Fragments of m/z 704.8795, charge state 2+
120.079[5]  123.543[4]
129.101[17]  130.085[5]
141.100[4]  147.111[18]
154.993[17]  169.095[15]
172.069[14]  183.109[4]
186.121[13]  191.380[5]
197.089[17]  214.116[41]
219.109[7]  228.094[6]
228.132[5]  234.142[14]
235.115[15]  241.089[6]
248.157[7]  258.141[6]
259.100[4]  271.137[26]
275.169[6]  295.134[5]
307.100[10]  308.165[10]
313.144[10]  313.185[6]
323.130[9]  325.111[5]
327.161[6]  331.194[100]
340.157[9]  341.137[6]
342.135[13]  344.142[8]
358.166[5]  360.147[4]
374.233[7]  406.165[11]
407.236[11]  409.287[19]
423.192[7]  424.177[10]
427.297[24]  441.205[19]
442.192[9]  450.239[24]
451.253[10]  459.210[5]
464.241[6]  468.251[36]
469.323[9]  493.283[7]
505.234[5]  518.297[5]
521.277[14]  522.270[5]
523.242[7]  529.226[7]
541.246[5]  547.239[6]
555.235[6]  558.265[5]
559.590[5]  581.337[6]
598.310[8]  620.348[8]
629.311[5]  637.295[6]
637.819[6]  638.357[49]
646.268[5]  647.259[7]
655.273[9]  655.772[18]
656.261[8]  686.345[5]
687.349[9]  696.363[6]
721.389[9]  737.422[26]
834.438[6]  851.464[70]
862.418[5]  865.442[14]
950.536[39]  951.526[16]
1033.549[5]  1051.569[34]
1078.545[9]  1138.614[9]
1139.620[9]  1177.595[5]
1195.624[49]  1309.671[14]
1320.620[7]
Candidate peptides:
* VNGSTVNVGIHPSK 0.99
Modified residues: none
Elemental formula: C60H101N19O20
Bonds covered: 13 of 13
Assigned peaks: 147.111 (y1) | 234.142 (y2) | 331.194 (y3) | 468.251 (y4) | 581.337 (y5) | 638.357 (y6) | 737.422 (y7) | 851.464 (y8) | 950.536 (y9) | 1051.569 (y10) | 1138.614 (y11) | 1195.624 (y12) | 598.310 (y12^2) | 1309.671 (y13) | 214.116 (b2) | 271.137 (b3) | 358.166 (b4) | 459.210 (b5) | 1078.545 (b11) | 129.101 (y1-18) | 130.085 (y1-17) | 313.185 (y3-18) | 450.239 (y4-18) | 620.348 (y6-18) | 834.438 (y8-17) | 197.089 (b2-17) | 340.157 (b4-18) | 341.137 (b4-17) | 441.205 (b5-18) | 442.192 (b5-17) | 186.121 (a2) | 696.363 (prec-17^2) | 172.069 (int. NG) | 235.115 (int. HP) | 241.089 (int. NGS-18) | 259.100 (int. NGS) | 360.147 (int. NGST) | 407.236 (int. VGIH) | 1139.620 (y11 iso1)

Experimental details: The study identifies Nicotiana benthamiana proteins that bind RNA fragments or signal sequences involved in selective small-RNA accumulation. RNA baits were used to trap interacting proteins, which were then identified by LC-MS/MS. Experimental condition: organism: Nicotiana benthamiana. Protease: trypsin. Acquired on Orbitrap Exploris 480 with HCD.